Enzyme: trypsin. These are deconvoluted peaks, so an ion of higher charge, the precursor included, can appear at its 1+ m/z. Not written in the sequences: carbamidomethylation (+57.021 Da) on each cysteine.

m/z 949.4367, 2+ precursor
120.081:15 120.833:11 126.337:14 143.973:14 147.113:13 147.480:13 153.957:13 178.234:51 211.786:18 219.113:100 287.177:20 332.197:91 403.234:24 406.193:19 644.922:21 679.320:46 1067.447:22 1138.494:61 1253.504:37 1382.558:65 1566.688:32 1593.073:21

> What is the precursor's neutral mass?
From (m/z − 1.00728) × 2 we get 1896.859 Da.

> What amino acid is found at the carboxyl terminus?
Lysine, i.e. K.

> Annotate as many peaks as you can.
mz,ion
120.08,immonium F
147.11,y1
219.11,b2
332.20,b3
403.23,b4
406.19,y4
1067.45,y9
1138.49,y10
1253.50,y11
1382.56,y12
1566.69,y14

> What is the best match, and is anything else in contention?
FALALEDACVECIDSGK
ID confidence: 99%
Other contenders: none found

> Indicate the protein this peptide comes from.
Isocitrate dehydrogenase [NADP] (LOC113492710, A0A7E5VCU5, Trichoplusia ni), residues 379 to 395; the same sequence is also encoded elsewhere (other genes: 1).

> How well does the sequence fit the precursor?
By calculation the m/z is 949.4372, which means an error of -0.5 ppm.

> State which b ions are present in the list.
b2, b3 and b4.

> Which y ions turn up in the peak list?
y1, y4, y9, y10, y11, y12 and y14.